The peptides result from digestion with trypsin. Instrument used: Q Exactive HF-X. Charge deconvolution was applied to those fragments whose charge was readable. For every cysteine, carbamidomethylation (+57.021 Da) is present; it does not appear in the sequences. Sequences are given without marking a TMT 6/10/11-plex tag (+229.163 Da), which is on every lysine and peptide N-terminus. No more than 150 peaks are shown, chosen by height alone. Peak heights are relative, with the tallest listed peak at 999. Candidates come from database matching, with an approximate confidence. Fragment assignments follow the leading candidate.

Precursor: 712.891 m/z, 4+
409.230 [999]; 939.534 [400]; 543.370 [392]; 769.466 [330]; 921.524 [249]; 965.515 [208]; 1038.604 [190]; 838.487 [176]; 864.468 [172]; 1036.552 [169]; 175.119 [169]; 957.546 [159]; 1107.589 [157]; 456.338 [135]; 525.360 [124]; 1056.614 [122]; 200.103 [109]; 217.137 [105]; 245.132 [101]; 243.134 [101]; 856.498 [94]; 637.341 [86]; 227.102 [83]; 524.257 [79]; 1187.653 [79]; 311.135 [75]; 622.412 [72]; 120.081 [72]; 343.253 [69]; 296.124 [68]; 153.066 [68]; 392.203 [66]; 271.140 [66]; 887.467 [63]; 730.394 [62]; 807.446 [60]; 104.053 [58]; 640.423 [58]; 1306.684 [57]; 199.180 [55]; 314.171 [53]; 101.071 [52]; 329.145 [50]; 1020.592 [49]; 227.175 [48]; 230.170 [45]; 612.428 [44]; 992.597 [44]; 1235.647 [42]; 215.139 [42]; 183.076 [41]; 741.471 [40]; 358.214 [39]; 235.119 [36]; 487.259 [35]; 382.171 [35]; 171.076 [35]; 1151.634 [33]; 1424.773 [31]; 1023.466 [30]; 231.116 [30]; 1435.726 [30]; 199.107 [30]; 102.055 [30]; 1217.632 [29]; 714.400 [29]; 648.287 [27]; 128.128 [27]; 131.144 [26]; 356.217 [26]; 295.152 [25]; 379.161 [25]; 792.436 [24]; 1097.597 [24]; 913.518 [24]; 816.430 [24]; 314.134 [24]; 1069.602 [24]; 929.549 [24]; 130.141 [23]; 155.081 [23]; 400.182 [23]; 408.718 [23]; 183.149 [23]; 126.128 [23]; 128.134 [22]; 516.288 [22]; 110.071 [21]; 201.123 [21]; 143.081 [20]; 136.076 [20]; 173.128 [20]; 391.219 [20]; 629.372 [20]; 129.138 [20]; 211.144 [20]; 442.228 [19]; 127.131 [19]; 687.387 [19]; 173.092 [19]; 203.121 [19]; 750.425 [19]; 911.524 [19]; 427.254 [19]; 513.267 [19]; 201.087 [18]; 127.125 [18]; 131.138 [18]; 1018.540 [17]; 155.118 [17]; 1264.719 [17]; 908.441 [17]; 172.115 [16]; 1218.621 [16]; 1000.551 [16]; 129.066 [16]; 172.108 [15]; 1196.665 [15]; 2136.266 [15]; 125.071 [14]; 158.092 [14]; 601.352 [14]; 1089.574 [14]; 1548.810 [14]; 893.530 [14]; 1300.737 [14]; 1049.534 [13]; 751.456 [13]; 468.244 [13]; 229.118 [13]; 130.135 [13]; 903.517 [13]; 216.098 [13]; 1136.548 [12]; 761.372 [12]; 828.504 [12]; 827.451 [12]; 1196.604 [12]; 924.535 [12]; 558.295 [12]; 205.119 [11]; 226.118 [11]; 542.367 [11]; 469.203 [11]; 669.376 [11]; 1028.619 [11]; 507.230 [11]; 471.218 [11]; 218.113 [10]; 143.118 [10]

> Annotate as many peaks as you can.
  175.119 y(1)
  409.230 y(3)
  205.119 y(3) 2+
  524.257 y(4)
  637.341 y(5)
  750.425 y(6)
  807.446 y(7)
  864.468 y(8)
  965.515 y(9)
  1036.552 y(10)
  1107.589 y(11)
  1235.647 y(12)
  1306.684 y(13)
  1435.726 y(14)
  1548.810 y(15)
  343.253 b(1)
  456.338 b(2)
  543.370 b(3)
  640.423 b(4)
  769.466 b(5)
  856.498 b(6)
  957.546 b(7)
  1056.614 b(8)
  1187.653 b(9)
  1300.737 b(10)
  158.092 y(1)-NH3
  295.152 y(2)-NH3
  391.219 y(3)-H2O
  392.203 y(3)-NH3
  507.230 y(4)-NH3
  1018.540 y(10)-H2O
  1089.574 y(11)-H2O
  1217.632 y(12)-H2O
  525.360 b(3)-H2O
  622.412 b(4)-H2O
  751.456 b(5)-H2O
  838.487 b(6)-H2O
  939.534 b(7)-H2O
  1038.604 b(8)-H2O
  612.428 a(4)
  741.471 a(5)
  828.504 a(6)
  929.549 a(7)
  1028.619 a(8)
  1424.773 precursor 2+
  143.081 int(AA)
  155.081 int(AT-H2O)
  172.108 int(AQ-CO)
  173.092 int(AT)
  173.128 int(IS-CO)
  183.076 int(EA-H2O)
  199.107 int(PE-CO)
  199.180 int(LL-CO)
  200.103 int(AQ)
  201.087 int(EA)
  201.123 int(IS)
  203.121 int(VM-CO)
  215.139 int(LE-CO)
  216.098 int(TGG)
  217.137 int(ML-CO)
  227.102 int(PE)
  227.175 int(LL)
  229.118 int(ID)
  231.116 int(VM)
  235.119 int(PH)
  243.134 int(LE)
  245.132 int(ML)
  271.140 int(AQA)
  296.124 int(SPE-H2O)
  311.135 int(EAQ-H2O)
  314.134 int(SPE)
  314.171 int(LEA)
  329.145 int(EAQ)
  356.217 int(LLE)
  358.214 int(MLL)
  400.182 int(EAQA)
  427.254 int(LLEA)
  442.228 int(LEAQ)
  487.259 int(MLLE)
  101.071 immonium Q
  102.055 immonium E
  104.053 immonium M
  110.071 immonium H
  230.170 whole tag
  126.128 reporter
  127.125 reporter
  127.131 reporter
  128.128 reporter
  128.134 reporter
  129.138 reporter
  130.135 reporter
  130.141 reporter
  131.138 reporter
  131.144 reporter

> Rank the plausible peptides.
LISPESTVMLLEAQAATGGIIDPHR, probability 0.99

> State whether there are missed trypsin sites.
Missed sites: 0.

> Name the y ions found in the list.
y1, y3, y4, y5, y6, y7, y8, y9, y10, y11, y12, y13, y14 and y15.